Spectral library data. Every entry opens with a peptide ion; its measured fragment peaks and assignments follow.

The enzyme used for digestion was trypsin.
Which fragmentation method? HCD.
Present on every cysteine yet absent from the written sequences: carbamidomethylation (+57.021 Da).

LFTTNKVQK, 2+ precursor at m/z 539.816
120.08;639 <immonium F>
129.10;715 <y1-H2O>
130.09;193 <y1-NH3>
136.08;125
143.08;119
147.11;289 <y1>
175.12;137
189.09;64
201.09;71
215.14;99
217.08;225
218.15;101
226.12;104
233.16;917 <a2>
240.13;67
249.12;65 <int(FT)>
258.14;104 <y2-NH3>
261.16;333 <b2>
374.24;84 <y3>
400.73;72 <y7-H2O^2+>
409.74;235 <y7^2+>
445.24;84 <b4-H2O>
474.27;111 <y8-H2O^2+>
483.27;286 <y8^2+>
507.28;104
526.29;69
530.27;75
530.80;113 <p-H2O^2+>
544.31;187
590.31;68
616.38;106 <y5>
621.28;67
672.37;81
717.43;247 <y6>
763.34;73
801.44;87 <y7-NH3>
818.47;1000 <y7>
834.42;81
843.46;85
965.55;175 <y8>
ID confidence: secure, 99%

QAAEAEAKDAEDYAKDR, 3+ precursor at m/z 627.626
129.10;265
136.08;213 <immonium Y>
147.11;72
155.08;122
172.11;107 <a2>
175.12;174 <y1>
182.09;89 <b2-H2O>
200.10;85 <b2>
201.09;203 <int(AE)>
254.11;72 <b3-NH3>
272.12;90 <int(AAE)>
383.16;86 <b4-NH3>
448.71;80 <y7^2+>
484.22;85 <y8^2+>
489.28;146 <y4>
521.78;132
541.74;78 <y9^2+>
582.25;91 <b6-H2O>
605.79;115 <y10^2+>
606.27;74
615.95;110
621.62;1000 <p-H2O^3+>
641.31;255 <y11^2+>
652.34;184 <y5>
696.82;106 <y12-H2O^2+>
699.42;144
705.83;139 <y12^2+>
723.33;76
741.35;365 <y13^2+>
767.37;181 <y6>
790.89;78
796.86;76 <y14-H2O^2+>
805.87;157 <y14^2+>
841.39;345 <y15^2+>
876.90;91 <y16^2+>
896.41;129 <y7>
897.40;75 <b9-NH3>
945.44;150
967.45;135 <y8>
1082.47;275 <y9>
ID confidence: secure, 99%